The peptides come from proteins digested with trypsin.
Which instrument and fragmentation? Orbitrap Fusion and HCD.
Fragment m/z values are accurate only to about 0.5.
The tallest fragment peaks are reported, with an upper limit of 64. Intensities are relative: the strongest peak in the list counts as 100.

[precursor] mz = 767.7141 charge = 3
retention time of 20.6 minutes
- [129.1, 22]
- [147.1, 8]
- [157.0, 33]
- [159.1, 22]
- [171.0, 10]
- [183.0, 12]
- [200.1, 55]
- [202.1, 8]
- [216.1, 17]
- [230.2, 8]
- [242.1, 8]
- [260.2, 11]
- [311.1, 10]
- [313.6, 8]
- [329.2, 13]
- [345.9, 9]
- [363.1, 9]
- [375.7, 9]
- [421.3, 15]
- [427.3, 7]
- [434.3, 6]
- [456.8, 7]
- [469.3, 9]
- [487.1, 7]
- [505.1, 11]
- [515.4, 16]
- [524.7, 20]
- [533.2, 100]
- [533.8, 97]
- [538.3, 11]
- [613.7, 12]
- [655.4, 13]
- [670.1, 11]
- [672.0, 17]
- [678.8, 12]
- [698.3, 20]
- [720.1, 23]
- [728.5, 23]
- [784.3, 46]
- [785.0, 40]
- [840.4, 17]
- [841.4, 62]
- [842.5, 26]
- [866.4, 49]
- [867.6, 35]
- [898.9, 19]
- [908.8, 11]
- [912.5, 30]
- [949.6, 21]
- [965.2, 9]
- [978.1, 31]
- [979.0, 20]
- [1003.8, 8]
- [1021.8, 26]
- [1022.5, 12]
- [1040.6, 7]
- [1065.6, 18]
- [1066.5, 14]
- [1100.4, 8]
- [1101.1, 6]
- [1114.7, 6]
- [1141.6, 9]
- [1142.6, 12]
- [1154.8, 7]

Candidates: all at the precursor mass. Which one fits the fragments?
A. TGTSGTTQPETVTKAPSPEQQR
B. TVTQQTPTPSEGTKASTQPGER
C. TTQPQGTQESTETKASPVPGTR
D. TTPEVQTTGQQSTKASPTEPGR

Option A. How many b and y ions does each candidate match? 17 for A, 3 for B, 9 for C and 2 for D.

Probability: 99%
Peak labels:
157.0  y1-H2O
159.1  b2
216.1  y3 2+
242.1  b3-H2O
260.2  b3
329.2  b4-H2O or y5 2+
421.3  y7 2+
456.8  y8 2+
487.1  b6-H2O
505.1  b6
784.3  y14 2+
841.4  y7
842.5  y7 M+1
898.9  y16 2+
912.5  y8
949.6  y17 2+
978.1  y18 2+
1021.8  y19 2+
1022.5  y9-H2O
1040.6  y9
1100.4  y21 2+
1141.6  y10